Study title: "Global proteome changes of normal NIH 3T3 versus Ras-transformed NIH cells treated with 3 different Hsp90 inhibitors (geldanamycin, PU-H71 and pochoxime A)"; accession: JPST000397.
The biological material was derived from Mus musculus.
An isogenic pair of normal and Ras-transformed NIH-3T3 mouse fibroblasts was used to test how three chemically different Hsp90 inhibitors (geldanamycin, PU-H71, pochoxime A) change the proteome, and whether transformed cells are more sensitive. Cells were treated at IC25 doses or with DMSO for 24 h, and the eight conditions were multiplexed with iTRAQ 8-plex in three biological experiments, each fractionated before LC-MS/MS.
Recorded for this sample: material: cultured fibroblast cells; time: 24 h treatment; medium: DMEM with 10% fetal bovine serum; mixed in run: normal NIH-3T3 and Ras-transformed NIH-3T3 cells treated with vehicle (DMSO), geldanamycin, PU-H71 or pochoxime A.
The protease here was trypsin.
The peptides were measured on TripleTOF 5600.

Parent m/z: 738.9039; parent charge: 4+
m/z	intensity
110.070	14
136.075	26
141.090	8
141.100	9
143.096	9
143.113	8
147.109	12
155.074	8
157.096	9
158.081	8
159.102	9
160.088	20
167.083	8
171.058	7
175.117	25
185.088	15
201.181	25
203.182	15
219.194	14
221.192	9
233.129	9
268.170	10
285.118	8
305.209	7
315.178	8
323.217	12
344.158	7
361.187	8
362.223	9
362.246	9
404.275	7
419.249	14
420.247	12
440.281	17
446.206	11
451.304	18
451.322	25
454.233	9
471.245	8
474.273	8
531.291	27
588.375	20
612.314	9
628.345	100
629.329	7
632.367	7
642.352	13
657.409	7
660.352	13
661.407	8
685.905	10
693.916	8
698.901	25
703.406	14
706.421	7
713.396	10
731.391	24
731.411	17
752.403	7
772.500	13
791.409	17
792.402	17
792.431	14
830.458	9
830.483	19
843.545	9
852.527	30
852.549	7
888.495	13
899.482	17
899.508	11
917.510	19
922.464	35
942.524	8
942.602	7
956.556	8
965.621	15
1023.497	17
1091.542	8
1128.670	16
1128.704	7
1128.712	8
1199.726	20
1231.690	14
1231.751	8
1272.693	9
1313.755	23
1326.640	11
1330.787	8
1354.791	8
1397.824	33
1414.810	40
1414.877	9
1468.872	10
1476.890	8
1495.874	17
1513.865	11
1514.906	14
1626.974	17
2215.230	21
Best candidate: (+304.21)-GGPGSAVSPYPSFNVSSDVAALHK(+304.21)
Est. probability: 0.90
Chemical formula: C118[13C]14H206N34[15N]2O40
Theoretical neutral mass: 2951.5602 Da
Matched intensity: 25%
Taxon: Mus musculus
Stretches of unproven order: G1-G2, P3-S5, P9-Y10, P11-S12, F13-N14, S16-D18, A21-L22
Identified fragments:
  110.070 immonium H
  136.075 immonium Y
  305.209 intact tag
  361.187 int(FNV)
  419.249 b(2)
  451.322 y(1)
  531.291 y(12)(3+)
  588.375 y(2)
  632.367 a(5)
  642.352 b(5)-H2O
  660.352 b(5)
  703.406 a(6)
  713.396 b(6)-H2O
  731.391 b(6)
  772.500 y(4)
  830.458 b(7)
  843.545 y(5)
  888.495 y(14)(2+)
  899.482 b(8)-H2O
  917.510 b(8)
  942.602 y(6)
  1231.690 y(9)
  1313.755 y(10)-NH3
  1330.787 y(10)